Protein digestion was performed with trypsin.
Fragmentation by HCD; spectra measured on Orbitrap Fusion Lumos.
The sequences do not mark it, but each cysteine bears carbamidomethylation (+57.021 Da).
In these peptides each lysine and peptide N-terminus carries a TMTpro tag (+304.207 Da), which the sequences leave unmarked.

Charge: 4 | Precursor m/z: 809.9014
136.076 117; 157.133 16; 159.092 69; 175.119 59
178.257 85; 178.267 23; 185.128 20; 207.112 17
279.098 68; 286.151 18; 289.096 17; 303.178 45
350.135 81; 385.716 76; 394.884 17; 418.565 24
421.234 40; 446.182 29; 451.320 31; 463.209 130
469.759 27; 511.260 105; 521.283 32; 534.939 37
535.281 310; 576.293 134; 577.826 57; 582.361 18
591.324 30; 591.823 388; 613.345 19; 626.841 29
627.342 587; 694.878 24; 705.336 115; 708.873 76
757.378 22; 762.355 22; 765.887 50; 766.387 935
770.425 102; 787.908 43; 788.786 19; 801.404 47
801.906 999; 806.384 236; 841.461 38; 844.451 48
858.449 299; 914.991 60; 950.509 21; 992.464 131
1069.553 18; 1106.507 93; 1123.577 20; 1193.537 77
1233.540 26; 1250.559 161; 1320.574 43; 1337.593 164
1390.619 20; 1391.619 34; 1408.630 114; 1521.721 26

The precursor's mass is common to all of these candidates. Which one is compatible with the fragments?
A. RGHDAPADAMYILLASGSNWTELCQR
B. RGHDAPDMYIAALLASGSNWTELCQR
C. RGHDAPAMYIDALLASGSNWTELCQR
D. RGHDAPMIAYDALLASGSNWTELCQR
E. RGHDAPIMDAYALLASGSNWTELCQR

D, RGHDAPMIAYDALLASGSNWTELCQR. Count the b and y ions that match: 23 for A, 25 for B, 26 for C, 32 for D and 27 for E.

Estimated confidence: very strong
Fragment assignments: 136.076 imm(Y); 157.133 int(IA-CO); 159.092 imm(W); 175.119 y1; 185.128 int(IA); 279.098 int(YD); 286.151 y2-NH3; 289.096 int(CQ); 303.178 y2; 350.135 int(AYD); 385.716 b4++; 394.884 b8+++; 418.565 b9+++; 421.234 b5++; 446.182 y3-NH3; 463.209 y3; 469.759 b6++; 511.260 b11+++; 534.939 b12+++; 535.281 b7++; 576.293 y4; 591.823 b8++; 627.342 b9++; 705.336 y5; 708.873 b10++; 757.378 b11-H2O++; 766.387 b11++; 770.425 b4; 801.906 b12++; 806.384 y6; 841.461 b5; 858.449 b13++; 914.991 b14++; 950.509 b15++; 992.464 y7; 1069.553 b7; 1106.507 y8; 1193.537 y9; 1233.540 y10-NH3; 1250.559 y10; 1320.574 y11-NH3; 1337.593 y11; 1390.619 y12-H2O; 1408.630 y12; 1521.721 y13